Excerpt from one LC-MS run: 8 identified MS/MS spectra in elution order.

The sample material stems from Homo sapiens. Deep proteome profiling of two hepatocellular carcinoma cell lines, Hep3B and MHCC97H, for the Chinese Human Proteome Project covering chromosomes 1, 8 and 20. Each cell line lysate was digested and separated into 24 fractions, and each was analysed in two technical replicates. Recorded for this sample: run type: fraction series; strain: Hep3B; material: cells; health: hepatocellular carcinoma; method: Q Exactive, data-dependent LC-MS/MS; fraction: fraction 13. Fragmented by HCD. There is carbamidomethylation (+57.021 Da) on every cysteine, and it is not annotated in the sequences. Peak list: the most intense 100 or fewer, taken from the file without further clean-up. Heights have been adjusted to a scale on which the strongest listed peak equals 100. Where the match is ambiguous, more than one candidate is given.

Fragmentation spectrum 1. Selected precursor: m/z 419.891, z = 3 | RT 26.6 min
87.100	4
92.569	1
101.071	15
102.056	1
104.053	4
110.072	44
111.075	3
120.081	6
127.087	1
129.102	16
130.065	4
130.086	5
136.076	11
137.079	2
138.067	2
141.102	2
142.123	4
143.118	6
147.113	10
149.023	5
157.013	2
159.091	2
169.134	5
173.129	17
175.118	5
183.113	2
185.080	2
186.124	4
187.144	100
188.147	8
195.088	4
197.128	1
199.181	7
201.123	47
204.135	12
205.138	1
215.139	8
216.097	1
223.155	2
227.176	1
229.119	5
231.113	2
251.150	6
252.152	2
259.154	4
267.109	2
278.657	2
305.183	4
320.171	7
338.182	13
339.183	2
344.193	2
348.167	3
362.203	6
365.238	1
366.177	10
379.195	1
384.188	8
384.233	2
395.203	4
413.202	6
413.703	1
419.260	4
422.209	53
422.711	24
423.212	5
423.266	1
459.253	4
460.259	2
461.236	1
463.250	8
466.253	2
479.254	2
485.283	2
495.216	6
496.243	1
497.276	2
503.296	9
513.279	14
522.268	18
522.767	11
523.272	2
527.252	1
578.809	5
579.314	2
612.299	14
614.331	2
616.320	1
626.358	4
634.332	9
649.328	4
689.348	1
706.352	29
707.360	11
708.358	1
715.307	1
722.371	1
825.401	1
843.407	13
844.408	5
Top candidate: TLSLHGWTGTGK
ID confidence: secure
Formula: C56H88N16O17
Explained intensity: 71%
Order not fixed by the main ion series: S3-L4
Fragment ions: 110.07 -> H immonium, 111.08 -> H immonium 13C, 129.10 -> y1-H2O, 130.09 -> y1-NH3, 147.11 -> y1, 159.09 -> W immonium, 173.13 -> int(LS-CO), 183.11 -> int(LS-H2O), 186.12 -> y2-H2O, 187.14 -> a2, 188.15 -> a2 13C, 195.09 -> int(HG), 197.13 -> b2-H2O, 201.12 -> int(LS), 204.14 -> y2, 205.14 -> y2 13C, 215.14 -> b2, 216.10 -> int(GTG), 223.16 -> int(LH-CO), 251.15 -> int(LH), 252.15 -> int(LH) 13C, 305.18 -> y3, 320.17 -> int(SLH-H2O), 338.18 -> int(SLH), 339.18 -> int(SLH) 13C, 344.19 -> y4-H2O, 362.20 -> y4, 395.20 -> int(SLHG), 413.20 -> y8-H2O^2+, 413.70 -> y8-H2O^2+ 13C, 422.21 -> y8^2+, 422.71 -> y8^2+ 13C, 423.21 -> y8^2+ 13C2, 463.25 -> y5, 522.27 -> y10^2+, 522.77 -> y10^2+ 13C, 523.27 -> y10^2+ 13C2, 578.81 -> y11^2+, 579.31 -> y11^2+ 13C, 649.33 -> y6, 706.35 -> y7, 707.36 -> y7 13C, 708.36 -> y7 13C2, 825.40 -> y8-H2O, 843.41 -> y8, 844.41 -> y8 13C

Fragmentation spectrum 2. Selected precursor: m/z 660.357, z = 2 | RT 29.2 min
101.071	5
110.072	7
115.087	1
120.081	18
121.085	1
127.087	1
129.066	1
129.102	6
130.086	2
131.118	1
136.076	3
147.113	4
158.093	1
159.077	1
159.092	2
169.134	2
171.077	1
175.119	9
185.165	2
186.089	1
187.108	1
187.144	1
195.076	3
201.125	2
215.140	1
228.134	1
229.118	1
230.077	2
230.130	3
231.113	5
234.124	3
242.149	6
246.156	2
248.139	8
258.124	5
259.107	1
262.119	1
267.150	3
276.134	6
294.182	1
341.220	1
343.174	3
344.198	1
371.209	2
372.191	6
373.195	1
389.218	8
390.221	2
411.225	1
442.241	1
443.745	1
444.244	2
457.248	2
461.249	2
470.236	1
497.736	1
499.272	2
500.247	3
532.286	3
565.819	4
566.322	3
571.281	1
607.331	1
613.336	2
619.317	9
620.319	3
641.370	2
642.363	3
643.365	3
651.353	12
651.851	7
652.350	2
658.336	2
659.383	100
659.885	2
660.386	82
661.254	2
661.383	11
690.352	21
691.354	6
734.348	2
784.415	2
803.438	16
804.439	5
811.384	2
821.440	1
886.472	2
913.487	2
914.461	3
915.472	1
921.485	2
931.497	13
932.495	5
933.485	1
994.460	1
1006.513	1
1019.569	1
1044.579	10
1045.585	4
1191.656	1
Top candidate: QFLQLASANTAR
ID confidence: secure
Formula: C57H94N18O18
Explained intensity: 42%
Order not fixed by the main ion series: N9-T10
Fragment ions: 101.07 -> a1, 120.08 -> F immonium, 121.09 -> F immonium 13C, 158.09 -> y1-NH3, 159.08 -> int(AS), 175.12 -> y1, 186.09 -> int(AN), 242.15 -> int(LQ), 246.16 -> y2, 248.14 -> a2, 258.12 -> b2-H2O, 259.11 -> b2-NH3, 276.13 -> b2, 371.21 -> b3-H2O, 372.19 -> b3-NH3, 373.20 -> b3-NH3 13C, 389.22 -> b3, 390.22 -> b3 13C, 457.25 -> y9-H2O^2+, 461.25 -> y4, 499.27 -> b4-H2O, 500.25 -> b4-NH3, 532.29 -> y5, 613.34 -> b5-NH3, 619.32 -> y6, 620.32 -> y6 13C, 651.35 -> prec-H2O^2+, 651.85 -> prec-H2O^2+ 13C, 652.35 -> prec-H2O^2+ 13C2, 690.35 -> y7, 691.35 -> y7 13C, 803.44 -> y8, 804.44 -> y8 13C, 913.49 -> y9-H2O, 914.46 -> y9-NH3, 915.47 -> y9-NH3 13C, 931.50 -> y9, 932.50 -> y9 13C, 1044.58 -> y10, 1045.59 -> y10 13C, 1191.66 -> y11

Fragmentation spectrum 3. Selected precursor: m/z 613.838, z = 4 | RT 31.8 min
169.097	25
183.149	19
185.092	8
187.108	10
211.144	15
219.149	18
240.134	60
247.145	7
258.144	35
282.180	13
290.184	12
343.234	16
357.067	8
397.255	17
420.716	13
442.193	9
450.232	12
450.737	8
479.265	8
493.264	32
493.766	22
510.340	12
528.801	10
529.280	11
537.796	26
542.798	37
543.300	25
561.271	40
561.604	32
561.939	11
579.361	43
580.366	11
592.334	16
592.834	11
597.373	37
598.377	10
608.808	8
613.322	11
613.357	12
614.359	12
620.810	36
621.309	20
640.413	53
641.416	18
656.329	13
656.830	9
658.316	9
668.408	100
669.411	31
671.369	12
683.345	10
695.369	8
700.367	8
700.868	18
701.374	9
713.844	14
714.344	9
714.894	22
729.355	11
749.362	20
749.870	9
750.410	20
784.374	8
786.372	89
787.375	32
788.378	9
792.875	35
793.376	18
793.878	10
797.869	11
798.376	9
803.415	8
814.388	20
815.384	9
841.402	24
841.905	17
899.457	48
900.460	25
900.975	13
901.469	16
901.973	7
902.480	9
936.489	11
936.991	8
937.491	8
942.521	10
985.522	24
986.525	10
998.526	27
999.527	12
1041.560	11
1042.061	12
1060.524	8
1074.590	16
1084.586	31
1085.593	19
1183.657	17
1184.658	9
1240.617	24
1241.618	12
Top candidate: VSALPLAPNHLGGGAVVLGAESHASK
ID confidence: secure
Formula: C108H178N32O33
Explained intensity: 28%
Order not fixed by the main ion series: V1-S2, P5-L6, P8-V16, E21-H23, A24-K26
Fragment ions: 169.10 -> b2-H2O, 187.11 -> b2, 240.13 -> b3-H2O, 258.14 -> b3, 282.18 -> int(ALP), 450.23 -> y9^2+, 450.74 -> y9^2+ 13C, 658.32 -> y6, 729.36 -> y7, 786.37 -> y8, 787.38 -> y8 13C, 788.38 -> y8 13C2, 899.46 -> y9, 900.46 -> y9 13C, 900.98 -> y19^2+, 901.47 -> y19^2+ 13C, 901.97 -> y19^2+ 13C2, 902.48 -> y19^2+ 13C3, 936.49 -> y20^2+, 936.99 -> y20^2+ 13C, 937.49 -> y20^2+ 13C2, 998.53 -> y10, 999.53 -> y10 13C, 1041.56 -> y22^2+, 1042.06 -> y22^2+ 13C, 1074.59 -> b23^2+

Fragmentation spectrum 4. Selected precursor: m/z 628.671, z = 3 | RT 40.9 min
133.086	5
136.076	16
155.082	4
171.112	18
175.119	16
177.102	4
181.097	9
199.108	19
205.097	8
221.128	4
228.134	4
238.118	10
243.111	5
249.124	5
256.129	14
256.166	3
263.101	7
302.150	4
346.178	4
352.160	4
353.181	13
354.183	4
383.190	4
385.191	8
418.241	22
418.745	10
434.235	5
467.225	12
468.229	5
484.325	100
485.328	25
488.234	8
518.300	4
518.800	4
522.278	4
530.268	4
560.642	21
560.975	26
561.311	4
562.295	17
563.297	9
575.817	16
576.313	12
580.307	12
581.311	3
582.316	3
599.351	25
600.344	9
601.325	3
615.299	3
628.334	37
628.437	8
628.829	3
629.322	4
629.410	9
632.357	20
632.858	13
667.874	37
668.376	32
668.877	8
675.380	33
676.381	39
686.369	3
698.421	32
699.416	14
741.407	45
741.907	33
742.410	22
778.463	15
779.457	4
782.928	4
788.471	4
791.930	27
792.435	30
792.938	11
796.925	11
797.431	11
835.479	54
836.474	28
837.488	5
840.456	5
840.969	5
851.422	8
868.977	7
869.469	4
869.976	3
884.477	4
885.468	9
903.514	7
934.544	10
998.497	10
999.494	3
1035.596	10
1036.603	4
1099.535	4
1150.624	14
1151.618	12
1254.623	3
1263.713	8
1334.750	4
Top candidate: FGPTFALDTVHVDPVIR
ID confidence: secure
Formula: C88H134N22O24
Explained intensity: 65%
Order not fixed by the main ion series: P14-I16
Fragment ions: 155.08 -> int(GP), 171.11 -> int(PT-CO), 175.12 -> y1, 177.10 -> a2, 181.10 -> int(PT-H2O), 199.11 -> int(PT), 205.10 -> b2, 221.13 -> int(TF-CO), 238.12 -> int(GPT-H2O), 249.12 -> int(TF), 256.13 -> int(GPT), 302.15 -> b3, 346.18 -> int(PTF), 352.16 -> int(HVD), 385.19 -> b4-H2O, 418.24 -> y7^2+, 418.75 -> y7^2+ 13C, 484.33 -> y4, 485.33 -> y4 13C, 518.30 -> y9^2+, 518.80 -> y9^2+ 13C, 560.64 -> y15^3+, 560.98 -> y15^3+ 13C, 561.31 -> y15^3+ 13C2, 575.82 -> y10^2+, 582.32 -> y5-NH3, 599.35 -> y5, 632.36 -> y11^2+, 632.86 -> y11^2+ 13C, 667.87 -> y12^2+, 668.38 -> y12^2+ 13C, 668.88 -> y12^2+ 13C2, 698.42 -> y6, 741.41 -> y13^2+, 741.91 -> y13^2+ 13C, 742.41 -> y13^2+ 13C2, 782.93 -> y14-H2O^2+, 791.93 -> y14^2+, 792.44 -> y14^2+ 13C, 792.94 -> y14^2+ 13C2, 835.48 -> y7, 840.46 -> y15^2+, 868.98 -> y16^2+, 934.54 -> y8, 1035.60 -> y9, 1036.60 -> y9 13C, 1150.62 -> y10, 1151.62 -> y10 13C, 1263.71 -> y11, 1334.75 -> y12

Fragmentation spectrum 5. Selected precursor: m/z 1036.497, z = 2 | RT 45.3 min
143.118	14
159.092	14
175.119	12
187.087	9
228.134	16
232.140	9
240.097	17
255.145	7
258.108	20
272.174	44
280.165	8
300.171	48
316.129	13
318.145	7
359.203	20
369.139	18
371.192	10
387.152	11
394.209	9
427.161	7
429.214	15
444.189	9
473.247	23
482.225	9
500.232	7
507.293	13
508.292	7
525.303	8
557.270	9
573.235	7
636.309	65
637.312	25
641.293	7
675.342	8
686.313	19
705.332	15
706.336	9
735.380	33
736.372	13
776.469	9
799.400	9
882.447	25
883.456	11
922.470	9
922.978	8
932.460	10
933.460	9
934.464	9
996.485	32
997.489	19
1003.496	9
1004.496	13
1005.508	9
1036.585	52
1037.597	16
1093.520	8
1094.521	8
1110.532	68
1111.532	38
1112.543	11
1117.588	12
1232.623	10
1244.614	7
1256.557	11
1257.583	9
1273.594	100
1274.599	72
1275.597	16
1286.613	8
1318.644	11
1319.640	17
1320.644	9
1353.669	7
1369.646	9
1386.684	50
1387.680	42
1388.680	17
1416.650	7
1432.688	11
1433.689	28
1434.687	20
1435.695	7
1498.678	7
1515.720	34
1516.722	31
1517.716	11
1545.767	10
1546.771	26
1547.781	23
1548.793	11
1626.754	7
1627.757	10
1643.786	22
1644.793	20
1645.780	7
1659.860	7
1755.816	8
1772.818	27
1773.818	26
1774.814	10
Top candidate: LWEQELYNNFVYNSPR
ID confidence: secure
Formula: C96H134N24O28
Explained intensity: 65%
Order not fixed by the main ion series: L1-W2
Fragment ions: 159.09 -> W immonium, 175.12 -> y1, 240.10 -> int(EQ-H2O), 255.15 -> y2-NH3, 258.11 -> int(EQ), 272.17 -> y2, 300.17 -> b2, 316.13 -> int(WE), 359.20 -> y3, 369.14 -> int(EQE-H2O), 371.19 -> int(QEL), 387.15 -> int(EQE), 429.21 -> b3, 444.19 -> int(WEQ), 473.25 -> y4, 500.23 -> int(EQEL), 557.27 -> b4, 636.31 -> y5, 637.31 -> y5 13C, 686.31 -> b5, 735.38 -> y6, 799.40 -> b6, 882.45 -> y7, 883.46 -> y7 13C, 996.49 -> y8, 997.49 -> y8 13C, 1110.53 -> y9, 1111.53 -> y9 13C, 1112.54 -> y9 13C2, 1273.59 -> y10, 1274.60 -> y10 13C, 1275.60 -> y10 13C2, 1369.65 -> y11-NH3, 1386.68 -> y11, 1387.68 -> y11 13C, 1388.68 -> y11 13C2, 1515.72 -> y12, 1516.72 -> y12 13C, 1517.72 -> y12 13C2, 1626.75 -> y13-NH3, 1627.76 -> y13-NH3 13C, 1643.79 -> y13, 1644.79 -> y13 13C, 1772.82 -> y14, 1773.82 -> y14 13C, 1774.81 -> y14 13C2

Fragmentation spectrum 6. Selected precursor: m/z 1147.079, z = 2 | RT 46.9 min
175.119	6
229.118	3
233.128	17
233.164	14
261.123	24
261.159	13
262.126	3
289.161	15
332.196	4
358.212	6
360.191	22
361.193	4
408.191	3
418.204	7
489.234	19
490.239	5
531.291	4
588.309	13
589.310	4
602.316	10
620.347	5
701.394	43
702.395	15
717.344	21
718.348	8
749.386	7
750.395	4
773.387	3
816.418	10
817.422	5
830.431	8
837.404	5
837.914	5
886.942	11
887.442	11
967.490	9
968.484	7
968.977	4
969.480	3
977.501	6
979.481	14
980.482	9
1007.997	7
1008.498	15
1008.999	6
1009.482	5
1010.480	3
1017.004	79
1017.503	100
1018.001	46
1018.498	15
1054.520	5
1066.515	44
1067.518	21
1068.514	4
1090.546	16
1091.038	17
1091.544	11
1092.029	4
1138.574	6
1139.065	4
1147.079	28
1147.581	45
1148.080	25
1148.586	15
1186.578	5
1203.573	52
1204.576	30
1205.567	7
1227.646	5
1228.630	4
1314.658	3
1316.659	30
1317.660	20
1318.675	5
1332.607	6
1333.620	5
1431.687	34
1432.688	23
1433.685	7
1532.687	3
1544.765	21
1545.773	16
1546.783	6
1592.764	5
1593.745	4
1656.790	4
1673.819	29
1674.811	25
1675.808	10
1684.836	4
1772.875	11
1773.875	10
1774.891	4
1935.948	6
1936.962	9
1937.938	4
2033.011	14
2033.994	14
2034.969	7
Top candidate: IFPYVELDLHSYDLGIENR
ID confidence: secure
Formula: C106H157N25O32
Explained intensity: 90%
Order not fixed by the main ion series: none
Fragment ions: 175.12 -> y1, 229.12 -> int(VE), 233.13 -> int(PY-CO), 233.16 -> a2, 261.12 -> int(PY), 261.16 -> b2, 262.13 -> int(PY) 13C, 289.16 -> y2, 358.21 -> b3, 360.19 -> int(PYV), 361.19 -> int(PYV) 13C, 408.19 -> int(FPY), 418.20 -> y3, 489.23 -> int(PYVE), 490.24 -> int(PYVE) 13C, 531.29 -> y4, 588.31 -> y5, 589.31 -> y5 13C, 602.32 -> int(PYVEL), 620.35 -> b5, 701.39 -> y6, 702.40 -> y6 13C, 717.34 -> int(PYVELD), 718.35 -> int(PYVELD) 13C, 749.39 -> b6, 750.40 -> b6 13C, 816.42 -> y7, 817.42 -> y7 13C, 837.40 -> y14^2+, 886.94 -> y15^2+, 887.44 -> y15^2+ 13C, 977.50 -> b8, 979.48 -> y8, 980.48 -> y8 13C, 1008.00 -> y17-H2O^2+, 1008.50 -> y17-NH3^2+, 1009.00 -> y17-NH3^2+ 13C, 1017.00 -> y17^2+, 1017.50 -> y17^2+ 13C, 1018.00 -> y17^2+ 13C2, 1018.50 -> y17^2+ 13C3, 1066.52 -> y9, 1067.52 -> y9 13C, 1068.51 -> y9 13C2, 1090.55 -> y18^2+, 1091.04 -> y18^2+ 13C, 1091.54 -> y18^2+ 13C2, 1138.57 -> prec-NH3^2+, 1147.08 -> prec^2+, 1147.58 -> prec^2+ 13C, 1148.08 -> prec^2+ 13C2, 1148.59 -> prec^2+ 13C3, 1203.57 -> y10, 1204.58 -> y10 13C, 1227.65 -> b10, 1314.66 -> b11, 1316.66 -> y11, 1317.66 -> y11 13C, 1431.69 -> y12, 1432.69 -> y12 13C, 1433.69 -> y12 13C2, 1544.77 -> y13, 1545.77 -> y13 13C, 1546.78 -> y13 13C2, 1592.76 -> b13, 1656.79 -> y14-NH3, 1673.82 -> y14, 1674.81 -> y14 13C, 1675.81 -> y14 13C2, 1772.88 -> y15, 1773.88 -> y15 13C, 1774.89 -> y15 13C2, 1935.95 -> y16, 1936.96 -> y16 13C, 2033.01 -> y17

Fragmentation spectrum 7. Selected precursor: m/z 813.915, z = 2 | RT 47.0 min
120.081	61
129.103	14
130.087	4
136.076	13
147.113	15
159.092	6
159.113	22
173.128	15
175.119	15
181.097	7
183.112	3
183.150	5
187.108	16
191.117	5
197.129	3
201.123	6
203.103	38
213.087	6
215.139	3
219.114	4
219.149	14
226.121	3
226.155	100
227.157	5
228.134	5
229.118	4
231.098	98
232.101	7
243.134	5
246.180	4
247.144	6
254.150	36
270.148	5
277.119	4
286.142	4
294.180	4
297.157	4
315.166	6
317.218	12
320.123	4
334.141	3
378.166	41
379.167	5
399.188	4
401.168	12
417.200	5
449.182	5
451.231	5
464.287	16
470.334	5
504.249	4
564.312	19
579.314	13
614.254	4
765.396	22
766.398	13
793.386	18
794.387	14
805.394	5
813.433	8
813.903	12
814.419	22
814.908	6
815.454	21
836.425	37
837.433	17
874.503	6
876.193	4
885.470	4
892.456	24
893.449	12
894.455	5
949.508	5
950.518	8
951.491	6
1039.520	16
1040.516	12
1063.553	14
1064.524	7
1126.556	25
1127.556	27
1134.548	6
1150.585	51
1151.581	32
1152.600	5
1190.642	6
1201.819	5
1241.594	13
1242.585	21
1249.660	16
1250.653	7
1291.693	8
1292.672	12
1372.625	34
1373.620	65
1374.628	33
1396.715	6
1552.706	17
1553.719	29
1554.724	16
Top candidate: TEFVSNLAWDFAVK
ID confidence: secure
Formula: C77H111N17O22
Explained intensity: 39%
Order not fixed by the main ion series: T1-E2
Fragment ions: 120.08 -> F immonium, 129.10 -> y1-H2O, 130.09 -> y1-NH3, 147.11 -> y1, 159.09 -> W immonium, 203.10 -> a2, 213.09 -> b2-H2O, 231.10 -> b2, 232.10 -> b2 13C, 246.18 -> y2, 297.16 -> int(SNL-H2O), 315.17 -> int(SNL), 317.22 -> y3, 334.14 -> int(DFA), 378.17 -> b3, 379.17 -> b3 13C, 449.18 -> int(WDF), 464.29 -> y4, 579.31 -> y5, 765.40 -> y6, 766.40 -> y6 13C, 805.39 -> prec-NH3^2+, 836.43 -> y7, 837.43 -> y7 13C, 949.51 -> y8, 1063.55 -> y9, 1150.59 -> y10, 1151.58 -> y10 13C, 1249.66 -> y11, 1250.65 -> y11 13C, 1396.72 -> y12

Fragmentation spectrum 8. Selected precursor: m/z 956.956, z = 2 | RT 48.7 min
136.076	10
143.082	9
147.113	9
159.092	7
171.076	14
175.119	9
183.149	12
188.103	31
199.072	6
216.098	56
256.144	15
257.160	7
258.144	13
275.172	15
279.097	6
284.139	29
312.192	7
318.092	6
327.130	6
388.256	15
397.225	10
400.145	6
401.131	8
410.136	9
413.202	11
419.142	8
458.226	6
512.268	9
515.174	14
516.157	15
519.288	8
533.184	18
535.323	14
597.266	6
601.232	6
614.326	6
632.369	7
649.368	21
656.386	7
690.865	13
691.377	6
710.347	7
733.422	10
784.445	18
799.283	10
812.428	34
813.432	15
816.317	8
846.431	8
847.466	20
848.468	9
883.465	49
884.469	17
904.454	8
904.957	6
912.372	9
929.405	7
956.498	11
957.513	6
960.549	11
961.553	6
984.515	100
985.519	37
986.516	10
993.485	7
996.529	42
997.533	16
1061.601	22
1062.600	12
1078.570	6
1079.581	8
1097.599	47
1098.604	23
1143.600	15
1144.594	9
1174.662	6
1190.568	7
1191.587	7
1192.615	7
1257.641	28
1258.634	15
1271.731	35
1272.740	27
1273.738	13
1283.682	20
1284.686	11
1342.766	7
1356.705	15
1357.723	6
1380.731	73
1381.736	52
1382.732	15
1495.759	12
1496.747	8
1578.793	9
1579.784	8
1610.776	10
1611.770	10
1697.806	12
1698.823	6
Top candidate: NTSDDPWLTAYNFLQK
ID confidence: secure
Formula: C87H125N21O28
Explained intensity: 62%
Order not fixed by the main ion series: N1-T2
Fragment ions: 136.08 -> Y immonium, 147.11 -> y1, 159.09 -> W immonium, 188.10 -> a2, 199.07 -> b2-NH3, 216.10 -> b2, 256.14 -> int(PW-CO), 257.16 -> y2-H2O, 258.14 -> y2-NH3, 275.17 -> y2, 284.14 -> int(PW), 318.09 -> int(SDD), 388.26 -> y3, 397.23 -> int(PWL), 400.15 -> b4-H2O, 401.13 -> b4-NH3, 419.14 -> int(TSDD), 515.17 -> b5-H2O, 516.16 -> b5-NH3, 533.18 -> b5, 535.32 -> y4, 649.37 -> y5, 690.87 -> y11^2+, 799.28 -> b7-NH3, 812.43 -> y6, 813.43 -> y6 13C, 816.32 -> b7, 883.47 -> y7, 884.47 -> y7 13C, 912.37 -> b8-NH3, 929.41 -> b8, 984.52 -> y8, 985.52 -> y8 13C, 986.52 -> y8 13C2, 1079.58 -> y9-H2O, 1097.60 -> y9, 1098.60 -> y9 13C, 1283.68 -> y10, 1284.69 -> y10 13C, 1380.73 -> y11, 1381.74 -> y11 13C, 1382.73 -> y11 13C2, 1495.76 -> y12, 1610.78 -> y13, 1611.77 -> y13 13C, 1697.81 -> y14, 1698.82 -> y14 13C